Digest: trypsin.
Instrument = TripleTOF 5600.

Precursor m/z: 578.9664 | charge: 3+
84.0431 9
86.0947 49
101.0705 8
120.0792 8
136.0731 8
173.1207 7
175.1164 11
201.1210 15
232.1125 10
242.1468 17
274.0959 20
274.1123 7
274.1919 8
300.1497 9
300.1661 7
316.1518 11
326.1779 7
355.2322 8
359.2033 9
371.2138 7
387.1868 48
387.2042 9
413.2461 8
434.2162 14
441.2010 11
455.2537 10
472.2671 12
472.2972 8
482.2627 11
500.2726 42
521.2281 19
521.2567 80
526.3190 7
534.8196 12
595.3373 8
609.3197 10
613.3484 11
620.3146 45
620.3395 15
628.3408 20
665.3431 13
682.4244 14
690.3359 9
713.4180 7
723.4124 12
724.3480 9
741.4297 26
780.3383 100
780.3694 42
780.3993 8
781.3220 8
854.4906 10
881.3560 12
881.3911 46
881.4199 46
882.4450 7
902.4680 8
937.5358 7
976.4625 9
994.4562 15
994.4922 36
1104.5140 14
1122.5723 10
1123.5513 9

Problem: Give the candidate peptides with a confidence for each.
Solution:
1. ISDALLQLTC(cam)VSC(cam)VR (prob. 99%)

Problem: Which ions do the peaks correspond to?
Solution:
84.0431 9 immonium Q-NH3
86.0947 49 immonium L/I
101.0705 8 immonium Q
120.0792 8 ?
136.0731 8 ?
173.1207 7 ?
175.1164 11 y1
201.1210 15 b2
232.1125 10 ?
242.1468 17 internal-LQ
274.0959 20 ?
274.1123 7 ?
274.1919 8 y2
300.1497 9 ?
300.1661 7 ?
316.1518 11 b3
326.1779 7 ?
355.2322 8 internal-LLQ
359.2033 9 ?
371.2138 7 ?
387.1868 48 b4
387.2042 9 ?
413.2461 8 ?
434.2162 14 y3
441.2010 11 y7(2+)
455.2537 10 ?
472.2671 12 ?
472.2972 8 ?
482.2627 11 b5-H2O
500.2726 42 b5
521.2281 19 ?
521.2567 80 y4
526.3190 7 ?
534.8196 12 ?
595.3373 8 b6-H2O
609.3197 10 y10-H2O(2+)
613.3484 11 b6
620.3146 45 y5
620.3395 15 ?
628.3408 20 ?
665.3431 13 ?
682.4244 14 ?
690.3359 9 ?
713.4180 7 ?
723.4124 12 b7-H2O
724.3480 9 ?
741.4297 26 ?
780.3383 100 y6
780.3694 42 ?
780.3993 8 ?
781.3220 8 ?
854.4906 10 b8
881.3560 12 ?
881.3911 46 y7
881.4199 46 ?
882.4450 7 ?
902.4680 8 ?
937.5358 7 b9-H2O
976.4625 9 y8-H2O
994.4562 15 ?
994.4922 36 y8
1104.5140 14 y9-H2O
1122.5723 10 ?
1123.5513 9 ?

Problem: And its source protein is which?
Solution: Inverted formin-2 (INF2, Q27J81), residues 92 to 106.

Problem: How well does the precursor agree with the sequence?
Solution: Theoretical m/z 578.9674; mass error -1.8 ppm.

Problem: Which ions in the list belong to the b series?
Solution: b2, b3, b4, b5, b6 and b8.

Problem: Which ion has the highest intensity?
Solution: It is y6 at m/z 780.3383: the last 6 residues (CVSCVR), charge 1+.